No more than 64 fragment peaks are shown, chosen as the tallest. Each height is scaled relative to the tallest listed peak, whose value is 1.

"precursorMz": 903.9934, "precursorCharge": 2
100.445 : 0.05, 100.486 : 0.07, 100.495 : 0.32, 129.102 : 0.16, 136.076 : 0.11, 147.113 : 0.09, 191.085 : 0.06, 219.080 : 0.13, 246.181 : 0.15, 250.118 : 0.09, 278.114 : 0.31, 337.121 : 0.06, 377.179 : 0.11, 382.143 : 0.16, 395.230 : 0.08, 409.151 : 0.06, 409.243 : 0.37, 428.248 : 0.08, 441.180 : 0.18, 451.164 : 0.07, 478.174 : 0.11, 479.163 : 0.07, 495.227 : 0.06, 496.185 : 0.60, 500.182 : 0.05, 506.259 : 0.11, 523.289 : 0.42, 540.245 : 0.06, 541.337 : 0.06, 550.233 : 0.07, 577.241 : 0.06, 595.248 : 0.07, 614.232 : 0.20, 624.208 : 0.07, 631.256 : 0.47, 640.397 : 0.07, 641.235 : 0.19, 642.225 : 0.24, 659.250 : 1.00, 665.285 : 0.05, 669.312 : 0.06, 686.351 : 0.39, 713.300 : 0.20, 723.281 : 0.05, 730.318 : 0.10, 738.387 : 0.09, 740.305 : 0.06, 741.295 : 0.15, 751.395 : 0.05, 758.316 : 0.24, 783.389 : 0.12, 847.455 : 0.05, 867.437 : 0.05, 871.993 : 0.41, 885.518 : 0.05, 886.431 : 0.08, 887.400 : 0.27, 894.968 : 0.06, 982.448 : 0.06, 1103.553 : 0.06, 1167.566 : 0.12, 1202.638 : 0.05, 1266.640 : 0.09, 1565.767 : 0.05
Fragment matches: 147.113 y1 +K, 395.230 y3 +FT, 738.387 y6 +PM(+15.99)V, 867.437 y7 +E, 982.448 y8 +D, 1167.566 y10 +GK, 1266.640 y11 +V, 1565.767 y14 +GEI, 783.389 y14++, 847.455 y15++ +K, 428.248 b4, 541.337 b5 +I, 640.397 b6 +V, 129.102 y1-H2O, 1202.638 y11-CH4SO, 751.395 y14-CH4SO++, 871.993 parent-CH4SO++, 894.968 parent-H2O++
Sequence: IKGEIVGKDEPM(+15.99)VFTK, probability 90%
Molecular formula: C81H135N19O25S; Calculated monoisotopic mass: 1805.9597 Da; Mass error: +6.9 ppm; Intensity explained: 18%; Bond coverage: 10 of 15; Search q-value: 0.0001; Protein match: Large ribosomal subunit protein eL20 (rpl18a, Q6M157); Neutral mass: 1805.972 Da

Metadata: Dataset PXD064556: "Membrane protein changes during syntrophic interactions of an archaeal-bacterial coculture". The study's record names Nitratidesulfovibrio vulgaris str. Hildenborough and Methanococcus maripaludis S2. The sample: treatment: monoculture; material: whole cells; medium: CCMA medium, anaerobic, 37 °C; time: stationary phase. Enzymatic digestion was performed using trypsin. Setup: Orbitrap Exploris 480, HCD.